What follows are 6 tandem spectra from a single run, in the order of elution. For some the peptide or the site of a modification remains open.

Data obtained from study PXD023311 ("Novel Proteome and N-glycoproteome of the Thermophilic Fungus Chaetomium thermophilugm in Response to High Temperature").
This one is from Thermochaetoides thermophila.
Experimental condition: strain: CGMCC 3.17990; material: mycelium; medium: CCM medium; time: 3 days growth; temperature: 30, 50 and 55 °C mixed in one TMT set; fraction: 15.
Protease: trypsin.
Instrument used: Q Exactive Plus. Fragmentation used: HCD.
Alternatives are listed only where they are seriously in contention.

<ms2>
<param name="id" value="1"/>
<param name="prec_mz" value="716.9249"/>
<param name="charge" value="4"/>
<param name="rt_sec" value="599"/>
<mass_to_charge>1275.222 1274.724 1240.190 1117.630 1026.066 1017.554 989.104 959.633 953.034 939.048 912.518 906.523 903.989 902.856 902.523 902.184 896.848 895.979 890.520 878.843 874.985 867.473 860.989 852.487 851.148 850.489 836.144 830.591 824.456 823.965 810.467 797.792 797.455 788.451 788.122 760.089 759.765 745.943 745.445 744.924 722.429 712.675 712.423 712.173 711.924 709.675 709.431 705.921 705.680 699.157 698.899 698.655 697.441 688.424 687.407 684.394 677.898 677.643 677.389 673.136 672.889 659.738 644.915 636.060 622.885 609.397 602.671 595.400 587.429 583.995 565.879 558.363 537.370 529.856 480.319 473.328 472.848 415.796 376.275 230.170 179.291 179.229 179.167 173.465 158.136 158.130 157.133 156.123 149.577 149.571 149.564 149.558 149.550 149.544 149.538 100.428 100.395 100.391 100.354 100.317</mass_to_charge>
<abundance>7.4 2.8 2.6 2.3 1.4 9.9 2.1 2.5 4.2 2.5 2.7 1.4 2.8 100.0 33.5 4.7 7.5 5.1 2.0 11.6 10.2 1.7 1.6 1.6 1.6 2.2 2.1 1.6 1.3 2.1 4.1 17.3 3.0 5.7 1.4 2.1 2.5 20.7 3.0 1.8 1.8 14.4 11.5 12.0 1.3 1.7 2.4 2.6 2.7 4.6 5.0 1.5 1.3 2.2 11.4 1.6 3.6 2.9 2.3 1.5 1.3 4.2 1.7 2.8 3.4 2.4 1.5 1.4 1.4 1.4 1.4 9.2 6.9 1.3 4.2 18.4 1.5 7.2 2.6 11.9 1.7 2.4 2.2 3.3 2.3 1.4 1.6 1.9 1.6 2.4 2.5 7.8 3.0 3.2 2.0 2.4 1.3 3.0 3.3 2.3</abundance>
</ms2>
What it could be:
  (+229.16)-K(+229.16)K(+229.16)EGSASDEEGVEK(+229.16)PK(+229.16) as its M+1 isotope	0.99
Assignments:
- 230.170: intact tag
- 376.275: y1
- 415.796: y3^2+
- 472.848: b2^2+
- 473.328: y2
- 480.319: y4^2+
- 529.856: y5^2+
- 537.370: b3^2+
- 558.363: y6^2+
- 565.879: b4^2+
- 587.429: b1
- 602.671: b11^3+
- 609.397: b5^2+
- 622.885: y7^2+
- 644.915: b6^2+
- 687.407: y8^2+
- 688.424: b7^2+
- 712.173: precursor-H2O^4+
- 712.423: precursor-NH3^4+
- 712.675: precursor-NH3^4+ 13C
- 744.924: y9^2+
- 745.943: b8^2+
- 759.765: y15^3+
- 797.792: b14^3+
- 810.467: b9^2+
- 823.965: y11^2+
- 830.591: y3
- 867.473: y12^2+
- 874.985: b10^2+
- 895.979: y13^2+
- 953.034: b12^2+
- 959.633: y4
- 1017.554: b13^2+

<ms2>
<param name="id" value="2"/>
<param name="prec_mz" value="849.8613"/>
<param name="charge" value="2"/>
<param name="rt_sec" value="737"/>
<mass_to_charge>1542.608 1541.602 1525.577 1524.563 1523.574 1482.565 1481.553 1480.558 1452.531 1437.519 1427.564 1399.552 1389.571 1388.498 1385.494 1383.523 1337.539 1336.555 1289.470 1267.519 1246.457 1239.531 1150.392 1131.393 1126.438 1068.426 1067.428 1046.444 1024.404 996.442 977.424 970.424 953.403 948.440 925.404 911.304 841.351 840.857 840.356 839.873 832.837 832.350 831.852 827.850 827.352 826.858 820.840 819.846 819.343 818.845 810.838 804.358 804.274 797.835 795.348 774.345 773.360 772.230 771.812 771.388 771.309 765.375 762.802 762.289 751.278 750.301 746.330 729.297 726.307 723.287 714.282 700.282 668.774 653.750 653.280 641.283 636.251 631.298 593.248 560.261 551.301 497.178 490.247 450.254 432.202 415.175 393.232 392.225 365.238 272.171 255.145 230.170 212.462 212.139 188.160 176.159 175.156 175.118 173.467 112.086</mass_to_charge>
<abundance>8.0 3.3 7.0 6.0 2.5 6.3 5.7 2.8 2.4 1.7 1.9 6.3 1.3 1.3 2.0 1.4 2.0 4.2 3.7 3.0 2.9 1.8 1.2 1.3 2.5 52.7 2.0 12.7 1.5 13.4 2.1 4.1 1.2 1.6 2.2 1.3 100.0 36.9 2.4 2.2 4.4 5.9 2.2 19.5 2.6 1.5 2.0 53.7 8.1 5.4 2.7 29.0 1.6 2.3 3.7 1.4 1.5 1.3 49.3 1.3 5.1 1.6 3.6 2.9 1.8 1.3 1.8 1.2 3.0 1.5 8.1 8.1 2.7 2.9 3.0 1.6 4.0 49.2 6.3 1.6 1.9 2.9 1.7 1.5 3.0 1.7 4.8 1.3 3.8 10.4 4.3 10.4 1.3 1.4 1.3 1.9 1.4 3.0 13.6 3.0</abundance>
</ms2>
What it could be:
  (+229.16)-YGTGYC(+57.02)DAQC(+57.02)PR with a sodium ion in place of a proton (+21.982 Da) (unlocalised)	0.90
Assignments:
- 112.086: immonium R-NH3
- 175.118: y1
- 230.170: intact tag
- 255.145: y2-NH3
- 272.171: y2
- 365.238: a1
- 393.232: b1
- 415.175: y3-NH3
- 432.202: y3
- 450.254: b2
- 551.301: b3
- 560.261: y4
- 631.298: y5
- 653.750: y11^2+
- 750.301: y6-H2O
- 751.278: y6-NH3
- 771.388: b5
- 840.857: precursor-H2O^2+
- 841.351: precursor-NH3^2+
- 911.304: y7-NH3
- 1068.426: b7
- 1131.393: y9-NH3
- 1239.531: a9
- 1267.519: b9
- 1289.470: y11-NH3
- 1399.552: a10
- 1427.564: b10

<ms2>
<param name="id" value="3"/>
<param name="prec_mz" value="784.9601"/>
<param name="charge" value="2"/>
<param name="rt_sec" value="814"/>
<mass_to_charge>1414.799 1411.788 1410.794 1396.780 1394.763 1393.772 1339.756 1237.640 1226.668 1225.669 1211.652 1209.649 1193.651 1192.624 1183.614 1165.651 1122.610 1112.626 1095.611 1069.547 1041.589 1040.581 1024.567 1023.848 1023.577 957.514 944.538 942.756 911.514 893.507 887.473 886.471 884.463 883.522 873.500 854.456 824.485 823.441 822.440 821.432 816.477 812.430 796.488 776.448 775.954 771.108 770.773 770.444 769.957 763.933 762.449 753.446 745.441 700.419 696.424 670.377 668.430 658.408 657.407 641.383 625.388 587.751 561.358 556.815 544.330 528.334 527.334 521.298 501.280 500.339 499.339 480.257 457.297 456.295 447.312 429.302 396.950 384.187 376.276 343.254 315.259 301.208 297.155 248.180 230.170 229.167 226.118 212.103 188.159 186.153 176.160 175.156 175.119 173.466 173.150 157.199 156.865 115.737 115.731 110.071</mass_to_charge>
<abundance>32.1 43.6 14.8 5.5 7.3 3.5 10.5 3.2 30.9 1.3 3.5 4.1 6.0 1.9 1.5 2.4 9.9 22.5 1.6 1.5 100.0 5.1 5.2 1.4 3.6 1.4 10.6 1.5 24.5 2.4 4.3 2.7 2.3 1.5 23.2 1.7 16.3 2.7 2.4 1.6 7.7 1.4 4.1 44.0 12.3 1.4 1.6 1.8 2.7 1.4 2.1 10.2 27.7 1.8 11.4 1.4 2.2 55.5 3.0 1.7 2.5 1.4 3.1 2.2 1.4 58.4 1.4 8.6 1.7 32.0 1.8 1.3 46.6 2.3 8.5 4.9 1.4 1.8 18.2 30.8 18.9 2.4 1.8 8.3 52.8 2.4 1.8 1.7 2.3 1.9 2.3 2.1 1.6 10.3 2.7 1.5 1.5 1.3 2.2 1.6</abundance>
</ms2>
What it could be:
  (+229.16)-INAPAGASPNAK(+229.16)	0.99
Assignments:
- 212.103: internal-PN
- 226.118: internal-PAG
- 230.170: intact tag
- 297.155: internal-APAG
- 315.259: a1
- 343.254: b1
- 376.276: y1
- 384.187: internal-PAGAS
- 429.302: a2
- 447.312: y2
- 457.297: b2
- 500.339: a3
- 521.298: y9^2+
- 528.334: b3
- 544.330: y3-NH3
- 556.815: y10^2+
- 561.358: y3
- 625.388: b4
- 641.383: y4-NH3
- 658.408: y4
- 668.430: a5
- 696.424: b5
- 745.441: y5
- 753.446: b6
- 775.954: precursor-H2O^2+
- 776.448: precursor-NH3^2+
- 796.488: a7
- 816.477: y6
- 824.485: b7
- 873.500: y7
- 883.522: a8
- 893.507: b8-H2O
- 911.514: b8
- 944.538: y8
- 1023.577: y9-H2O
- 1024.567: y9-NH3
- 1041.589: y9
- 1112.626: y10
- 1122.610: b10
- 1165.651: a11
- 1193.651: b11
- 1209.649: y11-NH3
- 1226.668: y11

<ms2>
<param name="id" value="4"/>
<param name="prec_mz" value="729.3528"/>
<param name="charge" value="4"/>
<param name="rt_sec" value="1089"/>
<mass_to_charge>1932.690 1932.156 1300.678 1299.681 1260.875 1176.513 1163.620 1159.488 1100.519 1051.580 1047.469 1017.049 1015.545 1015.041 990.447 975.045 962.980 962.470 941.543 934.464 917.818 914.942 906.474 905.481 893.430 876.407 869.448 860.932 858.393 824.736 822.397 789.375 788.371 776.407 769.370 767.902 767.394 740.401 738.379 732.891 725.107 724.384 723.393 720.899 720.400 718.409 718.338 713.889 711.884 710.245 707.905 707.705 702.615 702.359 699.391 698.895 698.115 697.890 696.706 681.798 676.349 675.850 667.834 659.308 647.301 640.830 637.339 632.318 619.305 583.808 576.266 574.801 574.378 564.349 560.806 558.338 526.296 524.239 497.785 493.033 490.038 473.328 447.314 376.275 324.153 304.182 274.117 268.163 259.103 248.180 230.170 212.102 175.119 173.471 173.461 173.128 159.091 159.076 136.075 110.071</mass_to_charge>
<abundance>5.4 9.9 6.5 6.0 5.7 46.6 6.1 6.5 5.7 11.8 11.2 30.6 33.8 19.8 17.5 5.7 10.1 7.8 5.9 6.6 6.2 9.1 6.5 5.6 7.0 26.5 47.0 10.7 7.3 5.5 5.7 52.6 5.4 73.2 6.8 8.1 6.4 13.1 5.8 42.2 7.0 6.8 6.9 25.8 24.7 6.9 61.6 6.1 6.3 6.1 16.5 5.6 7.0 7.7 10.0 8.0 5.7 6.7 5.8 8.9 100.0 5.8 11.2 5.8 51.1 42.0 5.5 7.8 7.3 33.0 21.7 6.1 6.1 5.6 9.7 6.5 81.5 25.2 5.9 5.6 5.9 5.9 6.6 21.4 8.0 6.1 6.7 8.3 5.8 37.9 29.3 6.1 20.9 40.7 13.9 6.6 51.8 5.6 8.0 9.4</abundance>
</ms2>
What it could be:
  (+229.16)-DC(+57.02)AAAASNGEWSIANN(+0.98)GANNYK(+229.16)R as its M+1 isotope	0.90
Assignments:
- 136.075: immonium Y
- 159.076: internal-AS
- 159.091: immonium W
- 175.119: y1
- 230.170: intact tag
- 259.103: internal-SNG
- 274.117: internal-WS
- 497.785: y6^2+
- 526.296: y7^2+
- 576.266: b3
- 583.808: y8^2+
- 619.305: a4
- 632.318: y9-NH3^2+
- 640.830: y9^2+
- 647.301: b4
- 667.834: y10-NH3^2+
- 676.349: y10^2+
- 718.338: b5
- 724.384: y11-NH3^2+
- 732.891: y11^2+
- 767.394: y12-H2O^2+
- 767.902: y12-H2O^2+ 13C
- 776.407: y12^2+
- 789.375: b6
- 858.393: b7-H2O
- 860.932: y13-NH3^2+
- 869.448: y13^2+
- 876.407: b7
- 962.470: y15^2+
- 990.447: b8
- 1047.469: b9
- 1051.580: y7
- 1159.488: b10-NH3
- 1176.513: b10

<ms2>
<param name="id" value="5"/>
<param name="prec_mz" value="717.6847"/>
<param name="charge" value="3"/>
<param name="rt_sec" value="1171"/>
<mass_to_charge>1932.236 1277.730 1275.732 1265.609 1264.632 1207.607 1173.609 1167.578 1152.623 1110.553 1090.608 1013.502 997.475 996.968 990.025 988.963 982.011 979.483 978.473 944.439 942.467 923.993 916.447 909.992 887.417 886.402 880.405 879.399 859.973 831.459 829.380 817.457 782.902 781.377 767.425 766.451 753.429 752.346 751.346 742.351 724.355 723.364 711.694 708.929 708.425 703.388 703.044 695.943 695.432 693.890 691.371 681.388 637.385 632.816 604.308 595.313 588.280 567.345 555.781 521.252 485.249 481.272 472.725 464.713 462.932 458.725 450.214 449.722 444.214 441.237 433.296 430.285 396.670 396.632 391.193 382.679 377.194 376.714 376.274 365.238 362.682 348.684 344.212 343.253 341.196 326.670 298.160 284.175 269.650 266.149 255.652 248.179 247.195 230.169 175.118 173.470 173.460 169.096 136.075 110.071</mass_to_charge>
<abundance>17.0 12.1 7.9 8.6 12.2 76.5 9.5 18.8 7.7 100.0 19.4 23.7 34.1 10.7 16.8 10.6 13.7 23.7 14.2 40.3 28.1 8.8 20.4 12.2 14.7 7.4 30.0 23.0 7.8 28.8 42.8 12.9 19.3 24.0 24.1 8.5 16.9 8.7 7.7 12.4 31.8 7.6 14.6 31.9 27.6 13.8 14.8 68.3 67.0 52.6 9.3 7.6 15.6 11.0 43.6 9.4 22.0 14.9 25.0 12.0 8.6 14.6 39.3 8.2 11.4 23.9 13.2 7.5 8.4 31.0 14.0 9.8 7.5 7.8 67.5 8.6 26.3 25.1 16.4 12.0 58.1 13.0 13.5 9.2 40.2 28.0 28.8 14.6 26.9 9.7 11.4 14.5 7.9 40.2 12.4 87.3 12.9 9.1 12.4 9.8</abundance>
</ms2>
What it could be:
  (+229.16)-NHNE(+57.02)YPPAISQEFYR	0.70
Assignments:
- 110.071: immonium H
- 136.075: immonium Y
- 175.118: y1
- 230.169: intact tag
- 266.149: internal-PPA
- 298.160: b3^2+
- 344.212: b1
- 382.679: b4-NH3^2+
- 391.193: b4^2+
- 472.725: b5^2+
- 481.272: b2
- 485.249: y3
- 521.252: b6^2+
- 555.781: y9^2+
- 595.313: b3
- 604.308: y10^2+
- 742.351: y5
- 781.377: b4
- 829.380: y6
- 916.447: a5
- 942.467: y7
- 944.439: b5
- 988.963: b14^2+
- 1013.502: y8
- 1110.553: y9
- 1207.607: y10

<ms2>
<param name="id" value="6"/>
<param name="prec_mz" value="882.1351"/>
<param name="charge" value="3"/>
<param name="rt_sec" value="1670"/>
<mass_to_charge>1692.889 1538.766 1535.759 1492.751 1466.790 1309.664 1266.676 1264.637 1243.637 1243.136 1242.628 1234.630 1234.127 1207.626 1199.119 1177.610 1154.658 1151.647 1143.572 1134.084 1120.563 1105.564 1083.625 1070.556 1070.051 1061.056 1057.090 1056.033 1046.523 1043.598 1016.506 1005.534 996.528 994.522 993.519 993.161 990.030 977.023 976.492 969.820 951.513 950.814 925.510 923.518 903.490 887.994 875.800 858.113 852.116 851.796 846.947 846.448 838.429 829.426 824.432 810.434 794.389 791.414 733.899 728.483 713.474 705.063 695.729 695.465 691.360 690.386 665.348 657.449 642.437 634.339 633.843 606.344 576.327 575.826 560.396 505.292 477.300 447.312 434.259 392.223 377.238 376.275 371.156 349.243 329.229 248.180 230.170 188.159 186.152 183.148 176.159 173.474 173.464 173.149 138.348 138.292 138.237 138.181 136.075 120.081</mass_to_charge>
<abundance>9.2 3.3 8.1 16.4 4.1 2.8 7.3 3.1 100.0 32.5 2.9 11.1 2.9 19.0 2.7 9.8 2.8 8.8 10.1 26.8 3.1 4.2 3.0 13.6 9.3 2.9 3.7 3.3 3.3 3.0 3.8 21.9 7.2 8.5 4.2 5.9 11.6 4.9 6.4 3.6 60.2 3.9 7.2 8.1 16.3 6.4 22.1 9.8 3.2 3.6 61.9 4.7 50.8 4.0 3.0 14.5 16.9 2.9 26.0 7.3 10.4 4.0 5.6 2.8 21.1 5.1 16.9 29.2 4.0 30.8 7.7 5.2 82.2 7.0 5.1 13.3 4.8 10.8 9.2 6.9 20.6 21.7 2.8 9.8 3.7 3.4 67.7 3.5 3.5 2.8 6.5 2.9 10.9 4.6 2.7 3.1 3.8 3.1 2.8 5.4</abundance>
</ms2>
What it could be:
  (+229.16)-FGAEGFLPESLDK(+229.16)EC(+57.02)EK(+229.16) as its M+1 isotope	0.99
Assignments:
- 120.081: immonium F
- 230.170: intact tag
- 349.243: a1
- 376.275: y1
- 377.238: b1
- 434.259: b2
- 477.300: a3
- 505.292: b3
- 576.327: y5^2+
- 606.344: a4
- 633.843: y6^2+
- 634.339: b4
- 665.348: y3
- 690.386: y7^2+
- 691.360: b5
- 733.899: y8^2+
- 794.389: y4
- 810.434: a6
- 838.429: b6
- 846.947: y10^2+
- 875.800: precursor-H2O^3+
- 903.490: y11^2+
- 923.518: a7
- 925.510: b13^2+
- 951.513: b7
- 977.023: y12^2+
- 990.030: b14^2+
- 996.528: y13-H2O^2+
- 1005.534: y13^2+
- 1070.051: b15^2+
- 1070.556: b15^2+ 13C
- 1105.564: y15^2+
- 1134.084: y16^2+
- 1151.647: y5
- 1177.610: b9
- 1264.637: b10
- 1266.676: y6
- 1466.790: y8
- 1492.751: b12
- 1692.889: y10